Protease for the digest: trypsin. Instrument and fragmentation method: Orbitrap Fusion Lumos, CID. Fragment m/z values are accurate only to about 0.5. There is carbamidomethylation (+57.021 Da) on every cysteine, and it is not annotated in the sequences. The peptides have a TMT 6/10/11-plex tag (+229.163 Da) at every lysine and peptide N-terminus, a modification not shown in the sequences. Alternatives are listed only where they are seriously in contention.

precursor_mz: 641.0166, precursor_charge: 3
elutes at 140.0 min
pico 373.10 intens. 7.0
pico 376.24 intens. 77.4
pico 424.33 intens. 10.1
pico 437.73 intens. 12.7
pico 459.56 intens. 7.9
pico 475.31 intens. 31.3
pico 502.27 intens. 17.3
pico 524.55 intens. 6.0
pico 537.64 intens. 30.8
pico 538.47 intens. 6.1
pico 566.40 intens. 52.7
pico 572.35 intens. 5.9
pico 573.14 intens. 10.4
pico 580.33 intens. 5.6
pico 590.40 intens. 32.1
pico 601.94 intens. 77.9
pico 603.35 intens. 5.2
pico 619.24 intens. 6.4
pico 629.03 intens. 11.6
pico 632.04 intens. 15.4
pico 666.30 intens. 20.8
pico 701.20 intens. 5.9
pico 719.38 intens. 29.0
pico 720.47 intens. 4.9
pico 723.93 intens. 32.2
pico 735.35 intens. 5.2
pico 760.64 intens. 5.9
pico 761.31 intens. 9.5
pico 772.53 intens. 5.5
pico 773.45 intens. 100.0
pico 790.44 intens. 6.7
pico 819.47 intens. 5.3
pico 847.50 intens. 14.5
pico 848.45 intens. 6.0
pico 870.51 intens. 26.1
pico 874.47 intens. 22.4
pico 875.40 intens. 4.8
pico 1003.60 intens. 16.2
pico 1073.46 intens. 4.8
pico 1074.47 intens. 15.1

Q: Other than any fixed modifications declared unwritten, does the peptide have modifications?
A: Yes, it has oxidation on M4.

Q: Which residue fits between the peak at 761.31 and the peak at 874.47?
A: Peak-to-peak difference 113.16; matches leucine or isoleucine (L/I), residue mass 113.08.

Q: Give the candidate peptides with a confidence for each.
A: ALEM(+15.99)AIEAGAEDVK (0.99)

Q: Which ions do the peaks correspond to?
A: 376.24 = y1, 424.33 = y6²⁺, 437.73 = b6²⁺, 475.31 = y2, 502.27 = b7²⁺, 524.55 = y8²⁺, 537.64 = b8²⁺, 566.40 = b9²⁺, 590.40 = y3, 601.94 = b10²⁺, 666.30 = b11²⁺, 719.38 = y4, 720.47 = y4 13C, 723.93 = b12²⁺, 761.31 = b5, 773.45 = b13²⁺, 790.44 = y5, 847.50 = y6, 848.45 = y6 13C, 874.47 = b6, 875.40 = b6 13C, 1003.60 = b7, 1074.47 = b8

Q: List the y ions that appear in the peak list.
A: y1, y2, y3, y4, y5, y6 and y8.